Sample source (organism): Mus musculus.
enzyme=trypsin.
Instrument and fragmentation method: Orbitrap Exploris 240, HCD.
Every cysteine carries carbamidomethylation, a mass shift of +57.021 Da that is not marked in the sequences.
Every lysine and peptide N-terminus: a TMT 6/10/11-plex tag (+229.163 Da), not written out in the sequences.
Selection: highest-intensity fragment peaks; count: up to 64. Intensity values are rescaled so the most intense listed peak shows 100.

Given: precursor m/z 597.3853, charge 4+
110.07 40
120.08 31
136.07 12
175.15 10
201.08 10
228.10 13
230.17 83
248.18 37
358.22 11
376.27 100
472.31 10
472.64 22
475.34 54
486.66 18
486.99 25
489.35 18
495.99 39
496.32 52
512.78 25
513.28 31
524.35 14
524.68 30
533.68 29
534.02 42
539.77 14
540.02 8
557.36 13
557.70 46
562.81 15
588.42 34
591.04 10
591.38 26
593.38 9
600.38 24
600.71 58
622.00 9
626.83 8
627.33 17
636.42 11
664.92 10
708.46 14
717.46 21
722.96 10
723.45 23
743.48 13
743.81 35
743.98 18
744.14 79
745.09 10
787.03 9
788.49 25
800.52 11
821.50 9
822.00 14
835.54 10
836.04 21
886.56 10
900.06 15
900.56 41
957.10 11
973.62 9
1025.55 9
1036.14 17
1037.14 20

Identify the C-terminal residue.
Lysine, symbol K.

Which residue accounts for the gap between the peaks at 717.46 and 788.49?
Gap: 71.03 | Match: alanine (A) | Residue mass: 71.04

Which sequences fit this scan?
QIKKQTALAELVK
Assignment confidence: firm, 99%

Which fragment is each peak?
- whole tag, 230.17
- b1, 358.22
- y1, 376.27
- b6+++, 472.31
- y2, 475.34
- b7+++, 495.99
- b7+++ 13C, 496.32
- b8+++, 533.68
- b8+++ 13C, 534.02
- b9+++, 557.36
- y3, 588.42
- b10+++, 600.38
- y4, 717.46
- b7++, 743.48
- b7++ 13C, 743.98
- y5, 788.49
- b9++, 835.54
- b10++, 900.06

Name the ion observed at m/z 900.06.
The identity of the m/z 900.06 peak is b10++: the first 10 residues (QIKKQTALAE), charge 2+.

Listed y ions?
y1, y2, y3, y4 and y5.

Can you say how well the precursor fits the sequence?
Error in ppm: -15.6 (calculated m/z 597.3946).

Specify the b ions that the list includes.
b1, b6, b7, b8, b9 and b10.